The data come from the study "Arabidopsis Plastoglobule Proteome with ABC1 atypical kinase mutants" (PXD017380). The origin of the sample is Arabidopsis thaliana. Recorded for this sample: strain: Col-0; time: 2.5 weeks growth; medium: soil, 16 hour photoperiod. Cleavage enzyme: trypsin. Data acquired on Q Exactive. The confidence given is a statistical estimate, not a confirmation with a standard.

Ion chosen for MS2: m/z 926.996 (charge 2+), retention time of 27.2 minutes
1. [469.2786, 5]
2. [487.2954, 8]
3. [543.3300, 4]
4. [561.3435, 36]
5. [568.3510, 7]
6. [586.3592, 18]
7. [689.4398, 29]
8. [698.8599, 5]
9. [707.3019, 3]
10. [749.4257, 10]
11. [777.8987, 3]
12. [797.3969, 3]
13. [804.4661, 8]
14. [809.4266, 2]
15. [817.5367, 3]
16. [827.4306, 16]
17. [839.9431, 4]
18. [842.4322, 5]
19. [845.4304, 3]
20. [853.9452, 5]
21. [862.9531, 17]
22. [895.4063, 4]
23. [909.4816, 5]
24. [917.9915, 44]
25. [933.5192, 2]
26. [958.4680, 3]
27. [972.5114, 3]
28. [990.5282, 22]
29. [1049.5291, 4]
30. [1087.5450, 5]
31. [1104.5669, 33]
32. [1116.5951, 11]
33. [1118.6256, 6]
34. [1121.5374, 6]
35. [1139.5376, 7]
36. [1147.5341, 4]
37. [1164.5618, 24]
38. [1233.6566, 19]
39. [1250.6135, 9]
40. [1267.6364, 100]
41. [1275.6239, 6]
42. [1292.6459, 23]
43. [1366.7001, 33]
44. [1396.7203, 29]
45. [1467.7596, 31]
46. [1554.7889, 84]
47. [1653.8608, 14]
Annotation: 561.3435 -> y5, 689.4398 -> y6, 804.4661 -> y7, 933.5192 -> y8, 990.5282 -> y9, 1104.5669 -> y10, 1267.6364 -> y11, 1366.7001 -> y12, 1467.7596 -> y13, 1554.7889 -> y14, 777.8987 -> y14^2+, 1653.8608 -> y15, 827.4306 -> y15^2+, 862.9531 -> y16^2+, 487.2954 -> b5, 586.3592 -> b6, 749.4257 -> b7, 1049.5291 -> b10, 1164.5618 -> b11, 1292.6459 -> b12, 797.3969 -> b15^2+, 853.9452 -> b16^2+, 972.5114 -> y9-18, 1087.5450 -> y10-17, 1250.6135 -> y11-17, 469.2786 -> b5-18, 568.3510 -> b6-18, 1147.5341 -> b11-17, 1275.6239 -> b12-17, 845.4304 -> b16-17^2+, 917.9915 -> precursor-18^2+
Possible peptides:
  KAVSTVYNGEDKPGFLK: 0.99
Formula: C84H133N21O26 | Calculated monoisotopic mass: 1851.9731 Da | Neutral mass: 1851.977 Da | Order taken from the database: P13-F15